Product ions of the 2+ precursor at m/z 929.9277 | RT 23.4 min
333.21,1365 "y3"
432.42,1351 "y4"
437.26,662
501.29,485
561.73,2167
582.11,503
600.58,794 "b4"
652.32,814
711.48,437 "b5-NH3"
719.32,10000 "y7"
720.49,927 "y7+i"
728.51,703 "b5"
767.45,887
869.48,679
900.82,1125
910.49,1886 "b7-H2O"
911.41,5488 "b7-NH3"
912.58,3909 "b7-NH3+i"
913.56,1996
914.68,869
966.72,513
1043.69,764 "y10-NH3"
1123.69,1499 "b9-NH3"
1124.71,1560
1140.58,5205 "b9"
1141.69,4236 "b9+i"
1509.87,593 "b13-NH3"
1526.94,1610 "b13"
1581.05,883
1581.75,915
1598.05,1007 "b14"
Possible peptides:
1) (+57.02)-QREEQAEPDGTEVADK (0.25)
Neutral mass: 1857.841 Da

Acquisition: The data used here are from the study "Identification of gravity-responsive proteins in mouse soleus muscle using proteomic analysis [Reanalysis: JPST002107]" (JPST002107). Sample origin: Mus musculus. Digestion enzyme: trypsin. MS instrument: LTQ Orbitrap Elite | fragmentation: CID. The fragment scans are low resolution (about ±0.5 m/z).